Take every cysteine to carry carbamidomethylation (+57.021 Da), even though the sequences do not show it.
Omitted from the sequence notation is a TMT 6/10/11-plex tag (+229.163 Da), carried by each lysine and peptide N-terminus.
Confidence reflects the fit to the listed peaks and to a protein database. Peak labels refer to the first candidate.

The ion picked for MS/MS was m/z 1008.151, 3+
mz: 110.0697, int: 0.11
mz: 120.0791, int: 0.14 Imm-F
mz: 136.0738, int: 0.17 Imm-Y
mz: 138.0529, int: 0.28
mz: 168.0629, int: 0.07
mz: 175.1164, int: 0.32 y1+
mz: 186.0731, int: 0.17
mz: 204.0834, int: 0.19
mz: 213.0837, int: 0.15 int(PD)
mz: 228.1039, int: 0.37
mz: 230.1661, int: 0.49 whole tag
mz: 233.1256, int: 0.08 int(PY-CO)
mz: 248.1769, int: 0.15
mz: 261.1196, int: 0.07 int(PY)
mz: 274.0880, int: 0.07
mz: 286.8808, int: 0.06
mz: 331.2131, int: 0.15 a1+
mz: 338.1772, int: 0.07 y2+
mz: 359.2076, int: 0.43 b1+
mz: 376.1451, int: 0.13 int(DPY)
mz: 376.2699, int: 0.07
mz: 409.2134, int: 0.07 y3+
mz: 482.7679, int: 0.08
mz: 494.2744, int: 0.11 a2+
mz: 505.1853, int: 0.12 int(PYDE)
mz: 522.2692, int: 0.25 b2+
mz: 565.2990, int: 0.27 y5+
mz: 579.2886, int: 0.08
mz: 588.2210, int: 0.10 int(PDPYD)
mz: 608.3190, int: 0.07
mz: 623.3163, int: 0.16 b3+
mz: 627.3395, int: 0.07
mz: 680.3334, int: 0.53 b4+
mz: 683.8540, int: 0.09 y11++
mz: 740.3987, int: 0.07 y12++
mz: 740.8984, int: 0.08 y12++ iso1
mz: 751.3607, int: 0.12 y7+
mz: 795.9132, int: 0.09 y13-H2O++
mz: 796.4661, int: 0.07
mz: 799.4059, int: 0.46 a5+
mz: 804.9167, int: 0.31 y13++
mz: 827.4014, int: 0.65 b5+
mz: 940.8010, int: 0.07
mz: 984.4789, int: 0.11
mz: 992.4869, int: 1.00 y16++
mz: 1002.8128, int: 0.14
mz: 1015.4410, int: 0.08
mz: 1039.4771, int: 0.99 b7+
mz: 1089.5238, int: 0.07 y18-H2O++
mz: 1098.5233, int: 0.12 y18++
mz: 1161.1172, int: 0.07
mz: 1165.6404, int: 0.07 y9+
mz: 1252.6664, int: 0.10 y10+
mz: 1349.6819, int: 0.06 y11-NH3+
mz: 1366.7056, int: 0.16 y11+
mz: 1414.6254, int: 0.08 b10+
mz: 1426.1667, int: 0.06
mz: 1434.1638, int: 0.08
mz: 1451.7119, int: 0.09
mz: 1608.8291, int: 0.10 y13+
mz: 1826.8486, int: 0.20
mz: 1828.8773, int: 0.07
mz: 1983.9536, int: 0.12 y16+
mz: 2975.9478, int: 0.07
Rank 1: EYTGFPDPYDELNSGKGEGVAYR (firm)
Monoisotopic mass: 3021.4762 Da | Bonds covered: 16 of 22 | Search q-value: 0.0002 | Taxon: Mus musculus | Precursor neutral mass: 3021.431 Da | Order taken from the database: P6-D7, P8-D10, G15-K16, G17-E18, G19-V20

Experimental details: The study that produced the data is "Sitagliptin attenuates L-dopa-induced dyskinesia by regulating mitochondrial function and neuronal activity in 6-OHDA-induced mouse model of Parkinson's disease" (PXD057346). Species of origin: Mus musculus. Striatal proteins digested on S-Trap with trypsin/LysC, TMT 11-plex labelled, pooled, high-pH reversed-phase fractionated into 24 fractions; nanoLC on C18 with Orbitrap Exploris 240 plus FAIMS Pro (CV -45/-60), HCD MS/MS. Conditions of this sample: run type: fraction series; material: striatum; mixed conditions: vehicle + L-dopa and sitagliptin + L-dopa; fraction: fraction 11. The proteins underwent trypsin digestion. Fragmentation: HCD; instrument: Orbitrap Exploris 240.